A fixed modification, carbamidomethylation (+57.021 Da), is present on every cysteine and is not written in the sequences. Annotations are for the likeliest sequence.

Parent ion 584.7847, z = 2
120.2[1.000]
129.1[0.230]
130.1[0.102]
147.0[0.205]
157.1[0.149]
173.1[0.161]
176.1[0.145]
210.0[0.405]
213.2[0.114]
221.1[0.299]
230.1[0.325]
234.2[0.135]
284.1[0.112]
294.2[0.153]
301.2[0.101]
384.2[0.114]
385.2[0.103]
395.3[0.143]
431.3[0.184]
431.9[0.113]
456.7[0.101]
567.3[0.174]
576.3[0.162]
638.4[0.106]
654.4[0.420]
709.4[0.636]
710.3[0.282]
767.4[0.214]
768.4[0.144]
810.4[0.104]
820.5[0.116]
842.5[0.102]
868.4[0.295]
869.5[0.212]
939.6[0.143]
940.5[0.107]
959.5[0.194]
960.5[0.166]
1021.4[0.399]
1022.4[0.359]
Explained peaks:
mz,ion
567.3,y5
654.4,y6
767.4,y7
868.4,y8
939.6,y9
230.1,b2
301.2,b3
157.1,y1-H2O
213.2,b2-NH3
284.1,b3-NH3
384.2,b4-H2O
120.2,Imm-F
869.5,y8 iso1
940.5,y9 iso1
Best candidate: NDATLSSSAFR
Chance of being right: 99%
Modifications: none
Calculated monoisotopic mass: 1167.5520 Da
Share of listed intensity explained: 40%
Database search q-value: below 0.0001
From protein: GTP cyclohydrolase 1 (folE, A9A529)
Taxon: Nitrosopumilus maritimus
Residues the ladder does not order: N1-D2, S7-R11

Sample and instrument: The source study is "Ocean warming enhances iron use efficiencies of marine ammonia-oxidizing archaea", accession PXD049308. Sample species: Nitrosopumilus maritimus SCM1. Recorded for this sample: strain: SCM1; material: whole cells; medium: trace metal clean medium with 1 mM ammonia. Peptides were produced with trypsin as the protease. The experiment used Orbitrap Fusion as its mass spectrometer. Fragment tolerance: 0.5 m/z.